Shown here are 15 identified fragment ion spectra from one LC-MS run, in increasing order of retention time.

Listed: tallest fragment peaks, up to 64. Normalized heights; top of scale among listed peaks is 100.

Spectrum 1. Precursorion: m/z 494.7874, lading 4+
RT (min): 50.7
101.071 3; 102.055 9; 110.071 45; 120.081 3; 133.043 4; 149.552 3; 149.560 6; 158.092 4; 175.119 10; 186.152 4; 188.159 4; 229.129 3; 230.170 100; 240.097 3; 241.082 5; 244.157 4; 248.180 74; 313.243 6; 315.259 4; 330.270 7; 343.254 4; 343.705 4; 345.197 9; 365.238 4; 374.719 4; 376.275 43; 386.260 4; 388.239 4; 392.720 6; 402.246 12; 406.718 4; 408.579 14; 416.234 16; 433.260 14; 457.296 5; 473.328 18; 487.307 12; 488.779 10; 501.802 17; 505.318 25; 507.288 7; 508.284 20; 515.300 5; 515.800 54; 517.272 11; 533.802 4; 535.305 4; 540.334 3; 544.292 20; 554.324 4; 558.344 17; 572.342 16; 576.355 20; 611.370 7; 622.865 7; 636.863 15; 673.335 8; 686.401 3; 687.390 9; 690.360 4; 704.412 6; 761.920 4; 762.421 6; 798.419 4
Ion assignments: y1 (376.275) | y2 (505.318) | y3 (576.355) | y4 (704.412) | b1 (345.197) | b2 (416.234) | b3 (544.292) | b4 (673.335) | b5++ (515.800) | b6++ (572.342) | b7++ (636.863) | y2-H2O (487.307) | y2-H2O++ (244.157) | y3-H2O (558.344) | y4-H2O (686.401) | y4-NH3 (687.390) | y4-H2O++ (343.705) | b5-NH3++ (507.288) | a2 (388.239) | imm. Q (101.071) | imm. E (102.055) | tag ion (230.170)
Candidate: (+229.16)-DAQEK(+229.16)LEQAEK(+229.16)
Reliability: 99%
Elemental formula: C77[13C]12H149N18[15N]3O28
Share of listed intensity explained: 51%
Measured neutral mass: 1975.120 Da

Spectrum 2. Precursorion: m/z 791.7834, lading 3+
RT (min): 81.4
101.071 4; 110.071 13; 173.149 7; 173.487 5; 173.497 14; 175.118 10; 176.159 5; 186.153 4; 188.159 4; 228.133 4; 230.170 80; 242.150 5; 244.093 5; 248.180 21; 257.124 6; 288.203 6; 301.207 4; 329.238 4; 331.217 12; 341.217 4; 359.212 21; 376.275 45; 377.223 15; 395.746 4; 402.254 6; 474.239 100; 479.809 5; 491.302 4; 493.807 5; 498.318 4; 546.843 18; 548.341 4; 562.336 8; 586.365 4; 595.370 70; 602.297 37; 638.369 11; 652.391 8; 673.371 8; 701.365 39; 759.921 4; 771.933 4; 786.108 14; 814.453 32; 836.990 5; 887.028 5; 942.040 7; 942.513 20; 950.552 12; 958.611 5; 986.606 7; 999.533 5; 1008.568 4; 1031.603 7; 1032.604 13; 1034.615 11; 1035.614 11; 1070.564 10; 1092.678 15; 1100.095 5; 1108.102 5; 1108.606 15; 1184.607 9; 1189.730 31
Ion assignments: y1 (376.275) | y2 (491.302) | y3 (638.369) | y4++ (498.318) | y5 (1092.678) | y5++ (546.843) | y6 (1189.730) | y6++ (595.370) | y7++ (652.391) | y10++ (836.990) | y12++ (950.552) | b1 (359.212) | b2 (474.239) | b3 (602.297) | b4 (701.365) | b5 (814.453) | b6 (942.513) | b7 (1070.564) | b8 (1184.607) | b13++ (999.533) | y6-H2O++ (586.365) | y9-NH3++ (771.933) | a1 (331.217) | a4 (673.371) | prec-NH3+++ (786.108) | QV internal (228.133) | LQ internal (242.150) | DQ internal (244.093) | QQ internal (257.124) | QVL internal (341.217) | imm. Q (101.071) | tag ion (230.170)
Candidate: (+229.16)-EDQVLQQNPPK(+229.16)FDK(+229.16)
Reliability: 99%
Elemental formula: C98[13C]12H176N23[15N]3O31
Share of listed intensity explained: 73%
Measured neutral mass: 2372.328 Da

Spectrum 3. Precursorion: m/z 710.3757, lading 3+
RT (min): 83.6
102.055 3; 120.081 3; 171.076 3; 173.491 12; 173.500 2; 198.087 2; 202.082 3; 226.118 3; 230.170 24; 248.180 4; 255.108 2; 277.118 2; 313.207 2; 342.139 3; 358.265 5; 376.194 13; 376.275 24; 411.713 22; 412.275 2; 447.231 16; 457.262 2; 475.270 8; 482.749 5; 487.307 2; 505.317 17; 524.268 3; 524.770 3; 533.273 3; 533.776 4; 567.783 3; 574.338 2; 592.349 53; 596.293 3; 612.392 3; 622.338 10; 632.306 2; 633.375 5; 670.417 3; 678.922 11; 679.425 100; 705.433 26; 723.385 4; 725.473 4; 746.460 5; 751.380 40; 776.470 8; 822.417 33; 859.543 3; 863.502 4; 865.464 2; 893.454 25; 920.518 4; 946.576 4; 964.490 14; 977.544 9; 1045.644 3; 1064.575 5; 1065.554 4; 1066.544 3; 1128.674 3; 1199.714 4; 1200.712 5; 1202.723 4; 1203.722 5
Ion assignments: y1 (376.275) | y2 (505.317) | y3 (592.349) | y4 (705.433) | y5 (776.470) | y6 (863.502) | y7 (920.518) | y8 (977.544) | y9 (1064.575) | b3 (475.270) | b4 (622.338) | b5 (751.380) | b6 (822.417) | b7 (893.454) | b8 (964.490) | y1-H2O (358.265) | y2-H2O (487.307) | y3-H2O (574.338) | b3-H2O (457.262) | a5 (723.385) | a7 (865.464) | SGG internal (202.082) | FE internal (277.118) | imm. E (102.055) | imm. F (120.081) | tag ion (230.170)
Candidate: (+229.16)-GTSFEAAATSGGSAISEK(+229.16)
Reliability: 99%
Elemental formula: C85[13C]8H151N21[15N]2O33
Share of listed intensity explained: 54%
Measured neutral mass: 2128.105 Da

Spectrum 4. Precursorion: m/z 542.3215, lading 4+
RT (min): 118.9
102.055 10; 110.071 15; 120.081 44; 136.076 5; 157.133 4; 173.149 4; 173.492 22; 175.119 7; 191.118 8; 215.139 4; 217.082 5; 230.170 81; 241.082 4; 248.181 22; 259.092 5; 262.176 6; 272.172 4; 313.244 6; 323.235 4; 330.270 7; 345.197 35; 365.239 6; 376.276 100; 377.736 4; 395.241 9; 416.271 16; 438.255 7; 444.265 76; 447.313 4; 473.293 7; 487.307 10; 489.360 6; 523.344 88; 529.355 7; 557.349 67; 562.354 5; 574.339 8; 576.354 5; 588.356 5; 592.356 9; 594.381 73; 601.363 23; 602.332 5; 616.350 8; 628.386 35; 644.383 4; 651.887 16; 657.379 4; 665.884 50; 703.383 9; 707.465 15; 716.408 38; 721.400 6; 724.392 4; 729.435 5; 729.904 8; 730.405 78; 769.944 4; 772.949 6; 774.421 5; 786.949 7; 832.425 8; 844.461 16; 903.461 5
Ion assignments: y1 (376.276) | y2 (523.344) | y2++ (262.176) | y3 (594.381) | y4 (707.465) | y9++ (769.944) | b1 (345.197) | b2 (444.265) | b3 (557.349) | b4 (628.386) | b5 (729.435) | b6 (844.461) | b7++ (601.363) | b8++ (665.884) | b9++ (730.405) | b10++ (786.949) | b7-H2O++ (592.356) | b9-H2O++ (721.400) | a2 (416.271) | a3 (529.355) | TD internal (217.082) | EE-H2O internal (241.082) | EE internal (259.092) | DK(+229.16) internal (473.293) | K(+229.16)E internal (487.307) | TDK(+229.16) internal (574.339) | DK(+229.16)E internal (602.332) | K(+229.16)EE internal (616.350) | TDK(+229.16)E internal (703.383) | imm. E (102.055) | imm. F (120.081) | tag ion (230.170)
Candidate: (+229.16)-DVIATDK(+229.16)EEIAFK(+229.16)
Reliability: 99%
Elemental formula: C90[13C]12H167N18[15N]3O29
Share of listed intensity explained: 78%
Measured neutral mass: 2165.257 Da

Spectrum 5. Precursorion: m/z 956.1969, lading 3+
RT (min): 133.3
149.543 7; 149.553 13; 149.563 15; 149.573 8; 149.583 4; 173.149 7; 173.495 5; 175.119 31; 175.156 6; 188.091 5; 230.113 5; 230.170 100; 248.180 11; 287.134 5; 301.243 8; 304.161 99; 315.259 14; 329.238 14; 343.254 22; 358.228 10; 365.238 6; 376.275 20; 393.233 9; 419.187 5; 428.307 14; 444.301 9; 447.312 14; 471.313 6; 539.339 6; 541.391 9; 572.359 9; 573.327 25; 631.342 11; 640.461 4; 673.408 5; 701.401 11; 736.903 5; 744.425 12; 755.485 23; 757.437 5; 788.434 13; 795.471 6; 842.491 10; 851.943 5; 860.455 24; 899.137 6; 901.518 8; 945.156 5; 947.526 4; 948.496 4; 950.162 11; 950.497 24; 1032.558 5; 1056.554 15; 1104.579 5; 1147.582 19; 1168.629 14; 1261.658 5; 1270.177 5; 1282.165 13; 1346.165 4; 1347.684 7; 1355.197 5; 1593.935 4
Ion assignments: y1 (376.275) | y2 (539.339) | y14++ (1056.554) | b1 (329.238) | b2 (428.307) | b3 (541.391) | b4 (640.461) | b5 (755.485) | a1 (301.243) | tag ion (230.170)
Candidate: (+229.16)-VVIVDPETNK(+229.16)EMSVQEAYK(+229.16)
Reliability: 90%
Elemental formula: C119[13C]12H215N26[15N]3O39S
Share of listed intensity explained: 26%
Measured neutral mass: 2865.569 Da

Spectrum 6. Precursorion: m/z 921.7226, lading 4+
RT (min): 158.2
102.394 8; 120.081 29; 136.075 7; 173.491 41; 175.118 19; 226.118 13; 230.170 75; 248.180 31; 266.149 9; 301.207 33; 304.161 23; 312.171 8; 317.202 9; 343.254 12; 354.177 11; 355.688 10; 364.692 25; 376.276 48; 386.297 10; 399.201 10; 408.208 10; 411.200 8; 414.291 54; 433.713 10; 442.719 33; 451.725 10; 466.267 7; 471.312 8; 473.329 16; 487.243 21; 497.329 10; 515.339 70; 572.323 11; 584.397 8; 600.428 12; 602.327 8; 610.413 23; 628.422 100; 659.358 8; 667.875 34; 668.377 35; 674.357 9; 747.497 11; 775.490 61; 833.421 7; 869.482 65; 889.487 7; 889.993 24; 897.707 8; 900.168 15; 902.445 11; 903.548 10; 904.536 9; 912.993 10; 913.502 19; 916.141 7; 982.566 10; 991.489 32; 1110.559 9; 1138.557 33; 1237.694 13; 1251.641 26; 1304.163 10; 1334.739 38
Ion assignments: y1 (175.118) | y5 (602.327) | y8 (869.482) | y9 (982.566) | y12 (1237.694) | y13 (1334.739) | y13++ (667.875) | b1 (317.202) | b4 (572.323) | b5 (659.358) | b7 (833.421) | b9 (991.489) | b10 (1138.557) | b11 (1251.641) | b8-H2O (902.445) | a10 (1110.559) | PPA internal (266.149) | PQQ internal (354.177) | GPQQ internal (411.200) | PPASL internal (466.267) | imm. F (120.081) | tag ion (230.170) | y13++ 13C (668.377)
Candidate: (+229.16)-SPASSSSSAFLPTTQSSSGPQQPPASLPGLTTQPR
Reliability: 90%
Elemental formula: C155[13C]4H256N43[15N]O56
Share of listed intensity explained: 37%
Measured neutral mass: 3682.861 Da

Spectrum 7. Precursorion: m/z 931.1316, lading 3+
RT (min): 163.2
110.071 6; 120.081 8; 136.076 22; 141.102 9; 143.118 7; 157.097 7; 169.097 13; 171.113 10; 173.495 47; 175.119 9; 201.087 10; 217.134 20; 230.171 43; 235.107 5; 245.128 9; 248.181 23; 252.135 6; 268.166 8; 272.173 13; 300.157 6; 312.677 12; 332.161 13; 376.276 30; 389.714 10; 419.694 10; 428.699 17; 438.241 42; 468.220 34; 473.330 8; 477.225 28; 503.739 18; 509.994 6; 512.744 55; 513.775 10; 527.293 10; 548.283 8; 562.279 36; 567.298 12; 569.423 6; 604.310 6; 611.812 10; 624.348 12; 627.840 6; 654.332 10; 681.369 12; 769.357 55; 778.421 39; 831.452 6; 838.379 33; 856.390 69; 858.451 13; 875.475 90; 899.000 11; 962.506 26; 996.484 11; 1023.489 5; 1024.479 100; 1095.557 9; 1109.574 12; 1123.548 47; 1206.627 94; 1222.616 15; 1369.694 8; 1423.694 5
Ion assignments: y1 (175.119) | y2 (272.173) | y5 (527.293) | y6 (624.348) | y6++ (312.677) | y7 (681.369) | y8 (778.421) | y8++ (389.714) | y9 (875.475) | y9++ (438.241) | y10 (962.506) | y11 (1109.574) | y12 (1206.627) | y13 (1369.694) | b3 (567.298) | b4 (654.332) | b5 (769.357) | b6 (856.390) | b8 (1024.479) | b9 (1123.548) | b10 (1222.616) | y9-NH3 (858.451) | b6-H2O (838.379) | a8 (996.484) | a9 (1095.557) | PA-CO internal (141.102) | AV-CO internal (143.118) | PA internal (169.097) | AV internal (171.113) | AE internal (201.087) | PF-CO internal (217.134) | FS internal (235.107) | PF internal (245.128) | PPG internal (252.135) | PAV internal (268.166) | VAE internal (300.157) | PFS internal (332.161) | imm. F (120.081) | imm. Y (136.076) | tag ion (230.171)
Candidate: (+229.16)-SSYSDSPAVVAEYPFSPPGPPGTPR
Reliability: 99%
Elemental formula: C124[13C]4H188N29[15N]O40
Share of listed intensity explained: 71%
Measured neutral mass: 2790.373 Da

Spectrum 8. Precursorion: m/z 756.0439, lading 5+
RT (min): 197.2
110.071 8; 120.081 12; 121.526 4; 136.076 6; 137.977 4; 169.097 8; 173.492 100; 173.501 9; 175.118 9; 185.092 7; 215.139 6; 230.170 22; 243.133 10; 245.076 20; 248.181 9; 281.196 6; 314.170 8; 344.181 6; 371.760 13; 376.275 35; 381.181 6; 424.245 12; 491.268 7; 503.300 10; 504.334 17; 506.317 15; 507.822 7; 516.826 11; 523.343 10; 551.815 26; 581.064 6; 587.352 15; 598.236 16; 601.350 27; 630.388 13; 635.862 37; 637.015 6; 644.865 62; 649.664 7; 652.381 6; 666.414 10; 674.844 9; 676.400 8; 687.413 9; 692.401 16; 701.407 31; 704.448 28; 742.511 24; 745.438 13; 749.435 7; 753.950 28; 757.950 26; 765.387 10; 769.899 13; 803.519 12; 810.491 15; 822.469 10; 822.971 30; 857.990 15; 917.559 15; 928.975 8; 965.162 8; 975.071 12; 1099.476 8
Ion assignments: y1 (175.118) | y4 (742.511) | y4++ (371.760) | y11++ (753.950) | y12++ (810.491) | y14++ (917.559) | y15++ (975.071) | b7++ (551.815) | b8++ (601.350) | b9++ (644.865) | b10++ (701.407) | b11++ (757.950) | b12++ (822.469) | b13++ (857.990) | y11-NH3++ (745.438) | b9-H2O++ (635.862) | b10-H2O++ (692.401) | b11-NH3++ (749.435) | TI internal (215.139) | LE internal (243.133) | LEA internal (314.170) | tag ion (230.170)
Candidate: (+229.16)-K(+229.16)EGNASGVSLLEALDTILPPTRPTDK(+229.16)PLR
Reliability: 90%
Elemental formula: C159[13C]12H290N41[15N]3O50
Share of listed intensity explained: 44%
Measured neutral mass: 3775.183 Da

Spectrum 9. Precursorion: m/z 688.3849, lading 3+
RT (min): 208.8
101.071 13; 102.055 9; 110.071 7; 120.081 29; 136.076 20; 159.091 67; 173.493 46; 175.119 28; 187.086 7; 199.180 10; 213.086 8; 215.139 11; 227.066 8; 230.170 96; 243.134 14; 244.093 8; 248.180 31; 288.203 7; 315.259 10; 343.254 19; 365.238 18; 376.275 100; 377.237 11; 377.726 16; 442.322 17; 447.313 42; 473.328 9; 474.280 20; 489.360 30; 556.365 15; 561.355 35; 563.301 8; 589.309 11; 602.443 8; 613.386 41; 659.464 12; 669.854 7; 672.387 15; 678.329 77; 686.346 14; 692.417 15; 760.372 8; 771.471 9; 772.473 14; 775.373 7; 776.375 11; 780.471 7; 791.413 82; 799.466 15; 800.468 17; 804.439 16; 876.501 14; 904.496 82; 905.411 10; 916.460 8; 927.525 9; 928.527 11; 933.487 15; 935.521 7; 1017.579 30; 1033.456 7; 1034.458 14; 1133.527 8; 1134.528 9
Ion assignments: y1 (376.275) | y2 (447.313) | y3 (561.355) | y5 (804.439) | y6 (933.487) | b1 (377.237) | b3 (563.301) | b4 (678.329) | b5 (791.413) | b6 (904.496) | b7 (1017.579) | y4-NH3 (672.387) | y6-NH3 (916.460) | LE-CO internal (215.139) | LE internal (243.134) | DQ internal (244.093) | imm. Q (101.071) | imm. E (102.055) | imm. F (120.081) | tag ion (230.170)
Candidate: (+229.16)-FGEDLLLLEDQNAK(+229.16)
Reliability: 99%
Elemental formula: C87[13C]8H153N19[15N]2O29
Share of listed intensity explained: 51%
Measured neutral mass: 2062.133 Da
Probably mixed in: (+229.16)-FTITPSTTQVVGILK(+229.16)/3 at m/z 688.42, with y2 (489.360) | y3 (602.443) | y4 (659.464) | b4 (692.417) | b6 (876.501)

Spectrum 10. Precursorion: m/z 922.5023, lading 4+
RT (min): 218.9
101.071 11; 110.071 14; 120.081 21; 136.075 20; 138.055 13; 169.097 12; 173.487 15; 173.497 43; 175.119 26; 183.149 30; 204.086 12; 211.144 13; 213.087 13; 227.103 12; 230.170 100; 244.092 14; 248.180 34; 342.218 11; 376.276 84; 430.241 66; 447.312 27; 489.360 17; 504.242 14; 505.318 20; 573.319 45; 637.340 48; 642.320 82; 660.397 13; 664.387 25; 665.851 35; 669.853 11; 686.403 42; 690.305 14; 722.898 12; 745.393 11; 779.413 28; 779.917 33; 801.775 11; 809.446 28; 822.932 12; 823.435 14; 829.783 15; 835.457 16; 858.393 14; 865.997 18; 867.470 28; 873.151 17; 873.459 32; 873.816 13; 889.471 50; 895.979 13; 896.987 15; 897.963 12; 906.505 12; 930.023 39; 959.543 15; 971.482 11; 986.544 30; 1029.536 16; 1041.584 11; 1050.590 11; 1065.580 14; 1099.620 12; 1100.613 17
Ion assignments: y1 (175.119) | y4 (430.241) | y6 (642.320) | y8 (858.393) | y9 (971.482) | y15++ (959.543) | y17++ (1065.580) | b9++ (637.340) | b10++ (665.851) | b12++ (779.413) | b17+++ (801.775) | b18+++ (835.457) | b19+++ (873.151) | imm. Y (136.075) | tag ion (230.170) | b12++ 13C (779.917)
Candidate: (+229.16)-SRPTSITWDGLNPDK(+229.16)LYTLVLTDPDAPSR
Reliability: 90%
Elemental formula: C159[13C]8H266N40[15N]2O51
Share of listed intensity explained: 35%
Source protein: Phosphatidylethanolamine-binding protein 1 (PEBP1, A0A8D1IYQ4)
Measured neutral mass: 3685.980 Da

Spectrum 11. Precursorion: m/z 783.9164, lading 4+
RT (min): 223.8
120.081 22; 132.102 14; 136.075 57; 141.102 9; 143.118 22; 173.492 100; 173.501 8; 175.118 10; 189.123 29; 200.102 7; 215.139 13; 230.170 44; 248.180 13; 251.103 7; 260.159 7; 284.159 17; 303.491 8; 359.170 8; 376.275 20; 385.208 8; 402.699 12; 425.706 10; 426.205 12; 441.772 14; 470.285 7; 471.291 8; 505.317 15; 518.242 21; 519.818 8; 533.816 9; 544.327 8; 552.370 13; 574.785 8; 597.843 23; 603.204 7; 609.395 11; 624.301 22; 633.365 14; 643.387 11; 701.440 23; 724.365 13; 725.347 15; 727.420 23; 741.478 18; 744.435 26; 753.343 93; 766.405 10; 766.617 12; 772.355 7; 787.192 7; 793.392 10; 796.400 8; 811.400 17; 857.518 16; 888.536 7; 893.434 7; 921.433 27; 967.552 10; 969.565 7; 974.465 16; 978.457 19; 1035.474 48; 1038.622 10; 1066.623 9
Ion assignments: y1 (132.102) | y2 (189.123) | y3 (260.159) | y13++ (727.420) | b3 (624.301) | b4 (753.343) | b6 (921.433) | b7 (978.457) | b8 (1035.474) | a4 (725.347) | a6 (893.434) | GPGF internal (359.170) | PPK(+229.16) internal (552.370) | PPK(+229.16)G internal (609.395) | imm. F (120.081) | tag ion (230.170)
Candidate: (+229.16)-FSC(+57.02)EPAGGLTSLTEPPK(+229.16)GPGFGVQAGL
Reliability: 90%
Elemental formula: C135[13C]8H224N32[15N]2O42S
Share of listed intensity explained: 36%
Source protein: NADH dehydrogenase [ubiquinone] flavoprotein 2, mitochondrial (NDUFV2, A0A287BG40)
Measured neutral mass: 3131.636 Da

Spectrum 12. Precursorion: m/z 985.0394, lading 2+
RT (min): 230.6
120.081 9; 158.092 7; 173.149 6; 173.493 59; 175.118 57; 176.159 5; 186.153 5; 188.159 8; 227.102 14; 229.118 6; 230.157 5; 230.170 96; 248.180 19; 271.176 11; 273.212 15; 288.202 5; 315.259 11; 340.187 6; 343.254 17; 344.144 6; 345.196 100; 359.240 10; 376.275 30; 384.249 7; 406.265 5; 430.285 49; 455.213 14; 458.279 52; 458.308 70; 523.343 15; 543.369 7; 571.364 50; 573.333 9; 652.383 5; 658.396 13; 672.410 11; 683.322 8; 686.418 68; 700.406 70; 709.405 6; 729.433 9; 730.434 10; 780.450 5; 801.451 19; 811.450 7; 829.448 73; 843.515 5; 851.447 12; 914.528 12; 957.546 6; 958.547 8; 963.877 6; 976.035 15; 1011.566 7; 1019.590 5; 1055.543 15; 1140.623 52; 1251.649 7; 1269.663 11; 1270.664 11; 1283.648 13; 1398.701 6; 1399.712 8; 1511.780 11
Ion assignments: y1 (175.118) | y2 (288.202) | y3 (359.240) | y4 (458.308) | y5 (573.333) | y6 (686.418) | y7 (801.451) | y8 (914.528) | y10 (1140.623) | y11 (1269.663) | y12 (1398.701) | b1 (345.196) | b2 (458.279) | b3 (571.364) | b4 (700.406) | b5 (829.448) | b7 (1055.543) | b9 (1283.648) | y1-NH3 (158.092) | y2-NH3 (271.176) | y11-H2O (1251.649) | a2 (430.285) | a3 (543.369) | a4 (672.410) | prec-H2O++ (976.035) | EP internal (227.102) | ID internal (229.118) | PEI internal (340.187) | DLD internal (344.144) | PEID internal (455.213) | PEIDLD internal (683.322) | tag ion (230.170) | y11 13C (1270.664) | y12 13C (1399.712)
Candidate: (+229.16)-DILEEPEIDLDVALR
Reliability: 99%
Elemental formula: C84[13C]4H146N19[15N]O30
Share of listed intensity explained: 75%
Measured neutral mass: 1968.064 Da
Probably mixed in: (+229.16)-LSVEALNSLTGEFK(+229.16)/2 at m/z 983.57, with y1 (376.275) | y2 (523.343) | y3 (652.383) | b4 (658.396) | y4 (709.405) | b5 (729.433)

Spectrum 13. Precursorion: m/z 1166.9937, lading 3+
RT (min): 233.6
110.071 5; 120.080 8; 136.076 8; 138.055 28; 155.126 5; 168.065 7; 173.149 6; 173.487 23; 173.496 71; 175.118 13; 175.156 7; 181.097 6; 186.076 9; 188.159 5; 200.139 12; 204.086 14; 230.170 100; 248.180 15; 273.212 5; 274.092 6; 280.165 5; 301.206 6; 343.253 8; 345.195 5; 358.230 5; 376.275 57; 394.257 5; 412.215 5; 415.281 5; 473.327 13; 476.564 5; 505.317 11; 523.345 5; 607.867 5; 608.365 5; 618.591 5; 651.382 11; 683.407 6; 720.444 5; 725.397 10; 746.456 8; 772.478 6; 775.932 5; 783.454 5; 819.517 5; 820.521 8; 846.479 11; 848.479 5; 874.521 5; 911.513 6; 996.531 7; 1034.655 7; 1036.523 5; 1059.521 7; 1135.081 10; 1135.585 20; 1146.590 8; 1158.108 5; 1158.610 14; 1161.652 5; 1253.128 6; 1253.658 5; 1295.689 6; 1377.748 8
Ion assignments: y1 (376.275) | y2 (505.317) | y4 (746.456) | y7++ (683.407) | y9++ (783.454) | b1 (301.206) | b3++ (394.257) | b6++ (607.867) | b7++ (651.382) | b10++ (846.479) | a1 (273.212) | imm. F (120.080) | imm. Y (136.076) | tag ion (230.170) | b6++ 13C (608.365)
Candidate: (+229.16)-AK(+229.16)ELWQSIYNLEAEK(+229.16)FDLQEK(+229.16)
Reliability: 99%
Elemental formula: C150[13C]16H260N32[15N]4O45
Share of listed intensity explained: 35%
Source protein: Troponin T, cardiac muscle (Tnnt2, H8WGD3)
Measured neutral mass: 3497.959 Da

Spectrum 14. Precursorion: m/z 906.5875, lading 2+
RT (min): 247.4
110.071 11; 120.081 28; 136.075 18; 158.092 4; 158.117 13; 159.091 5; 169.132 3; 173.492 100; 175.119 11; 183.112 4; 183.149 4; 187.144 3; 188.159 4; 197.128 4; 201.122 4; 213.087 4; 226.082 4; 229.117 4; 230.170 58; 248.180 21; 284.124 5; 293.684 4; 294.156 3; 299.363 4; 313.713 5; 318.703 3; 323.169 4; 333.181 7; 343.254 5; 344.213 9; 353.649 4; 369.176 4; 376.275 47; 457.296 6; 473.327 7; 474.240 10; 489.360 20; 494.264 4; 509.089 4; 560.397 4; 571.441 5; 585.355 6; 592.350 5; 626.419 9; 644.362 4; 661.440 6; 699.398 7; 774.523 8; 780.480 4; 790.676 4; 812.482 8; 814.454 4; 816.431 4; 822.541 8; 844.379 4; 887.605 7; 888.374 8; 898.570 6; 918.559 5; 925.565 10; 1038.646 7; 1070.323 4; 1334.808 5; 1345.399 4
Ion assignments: y1 (376.275) | y2 (489.360) | y3 (560.397) | y4 (661.440) | y5 (774.523) | y6 (887.605) | b1 (344.213) | b2 (457.296) | b3 (585.355) | b4 (699.398) | b5 (812.482) | b6 (925.565) | b7 (1038.646) | tag ion (230.170)
Candidate: (+229.16)-NLQNLLILTAIK(+229.16)
Reliability: 99%
Elemental formula: C78[13C]8H152N18[15N]2O21
Share of listed intensity explained: 33%
Measured neutral mass: 1811.160 Da

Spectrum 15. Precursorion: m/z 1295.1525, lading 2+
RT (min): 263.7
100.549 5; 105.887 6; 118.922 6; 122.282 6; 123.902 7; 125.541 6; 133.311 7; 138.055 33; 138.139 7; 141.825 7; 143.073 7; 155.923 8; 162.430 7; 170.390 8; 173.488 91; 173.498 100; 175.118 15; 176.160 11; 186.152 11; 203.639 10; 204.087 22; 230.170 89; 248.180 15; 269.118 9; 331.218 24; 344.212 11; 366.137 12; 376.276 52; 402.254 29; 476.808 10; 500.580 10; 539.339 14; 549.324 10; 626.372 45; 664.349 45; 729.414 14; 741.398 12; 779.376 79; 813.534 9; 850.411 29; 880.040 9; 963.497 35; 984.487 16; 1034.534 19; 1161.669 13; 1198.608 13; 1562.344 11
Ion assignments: y1 (376.276) | y2 (539.339) | y3 (626.372) | y4 (741.398) | y6 (984.487) | y8 (1198.608) | b1 (331.218) | b2 (402.254) | b3 (549.324) | b4 (664.349) | b5 (779.376) | b6 (850.411) | b7 (963.497) | b8 (1034.534) | tag ion (230.170)
Candidate: (+229.16)-TAFDDAIAELDTLNEDSYK(+229.16)
Reliability: 99%
Elemental formula: C108[13C]8H179N23[15N]2O41
Share of listed intensity explained: 50%
Source protein: Tyrosine 3-monooxygenase/tryptophan 5-monooxygenase activation protein gamma (YWHAG, A0A4X1UM41)
Measured neutral mass: 2588.290 Da

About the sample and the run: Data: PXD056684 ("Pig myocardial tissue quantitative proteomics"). Biological source: Sus scrofa domesticus. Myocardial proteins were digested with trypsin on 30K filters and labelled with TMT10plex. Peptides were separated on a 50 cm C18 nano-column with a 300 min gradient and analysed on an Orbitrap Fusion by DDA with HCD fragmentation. Sample details: strain: Large White; material: myocardial tissue. Digested with trypsin. The instrument was Orbitrap Fusion, and the fragmentation method was HCD.